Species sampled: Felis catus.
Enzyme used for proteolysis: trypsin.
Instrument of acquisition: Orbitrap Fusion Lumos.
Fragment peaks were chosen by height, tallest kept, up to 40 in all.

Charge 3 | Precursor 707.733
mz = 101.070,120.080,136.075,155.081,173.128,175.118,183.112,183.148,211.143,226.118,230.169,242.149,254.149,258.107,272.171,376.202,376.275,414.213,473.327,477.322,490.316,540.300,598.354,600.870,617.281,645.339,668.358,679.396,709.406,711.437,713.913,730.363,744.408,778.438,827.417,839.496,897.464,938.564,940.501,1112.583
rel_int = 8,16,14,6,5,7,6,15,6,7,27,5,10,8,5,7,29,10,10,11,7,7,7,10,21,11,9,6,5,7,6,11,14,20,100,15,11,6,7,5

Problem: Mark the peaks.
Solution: y1 +R (175.118), y2 +P (272.171), y5 +AC(+57.02)N (617.281), y6 +I (730.363), y7 +P (827.417), y7^2 (414.213), y8 +L (940.501), y10 +TA (1112.583), b6 (598.354), b7 +L (711.437), b8 +Q (839.496), b9 +V (938.564), b2-H2O (183.112), a2 (173.128), int. LP-CO (183.148), int. LP (211.143), int. QL (242.149), immonium Q (101.070)

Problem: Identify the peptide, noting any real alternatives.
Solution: VTGVQLLQVATALPIAC(+57.02)NPR - 99%

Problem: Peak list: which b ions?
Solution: b6, b7, b8 and b9.